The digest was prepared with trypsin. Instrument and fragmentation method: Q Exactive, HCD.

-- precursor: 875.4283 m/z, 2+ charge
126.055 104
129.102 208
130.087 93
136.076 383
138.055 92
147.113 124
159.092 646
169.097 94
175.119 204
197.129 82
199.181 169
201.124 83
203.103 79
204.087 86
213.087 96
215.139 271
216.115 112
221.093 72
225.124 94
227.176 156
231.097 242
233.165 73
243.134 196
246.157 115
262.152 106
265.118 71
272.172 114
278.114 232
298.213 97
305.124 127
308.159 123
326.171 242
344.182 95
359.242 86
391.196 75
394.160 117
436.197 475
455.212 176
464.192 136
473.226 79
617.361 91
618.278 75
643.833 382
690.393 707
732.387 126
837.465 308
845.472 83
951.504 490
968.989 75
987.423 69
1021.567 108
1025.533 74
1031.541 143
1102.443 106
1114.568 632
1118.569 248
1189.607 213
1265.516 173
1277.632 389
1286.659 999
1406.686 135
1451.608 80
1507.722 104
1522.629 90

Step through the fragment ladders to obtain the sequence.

The precursor at m/z 875.4283 with charge 2+ has a neutral mass of 1748.842 Da.

The y-ion series, read from the C-terminus, with a start of 19.018 (water plus a proton):
y1 175.119: +156.101 = R
y2 262.152: +87.033 = S
y3 391.196: +129.044 = E
y5 617.361: +226.165 = a mass that would fit L/I + L/I
y6 732.387: +115.026 = D
y7 845.472: +113.085 = L/I
y? 1031.541: +186.069 = a gap that could be W, or A + D, or E + G
y? 1118.569: +87.028 = S
y? 1189.607: +71.038 = A
y? 1286.659: +97.052 = P
From: last y ion; to: whole peptide (MH+); difference: 463.19 = a gap (residues unknown)

b series, read from the N-terminus, starting from a proton (1.007):
b2 221.093: +220.086 = a gap that could be G + Y
b3 278.114: +57.021 = G
b4 464.192: +186.078 = W

Together the steps give {220.086}GWPAS{186.069}LD{226.165}ESR, with each open stretch written as its mass. Leu and Ile weigh the same, so both are written L.

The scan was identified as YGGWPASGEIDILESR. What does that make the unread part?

220.086 = YG (calculated 220.085)
186.069 = GE (calculated 186.064)
226.165 = IL (calculated 226.168)
The peptide's calculated mass is 1748.837 Da.

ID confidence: 99%
Peak assignments:
136.076  immonium Y
159.092  immonium W
175.119  y1
221.093  b2
262.152  y2
278.114  b3
391.196  y3
436.197  a4
464.192  b4
617.361  y5
643.833  y12(2+)
732.387  y6
845.472  y7
1031.541  y9
1118.569  y10
1189.607  y11
1286.659  y12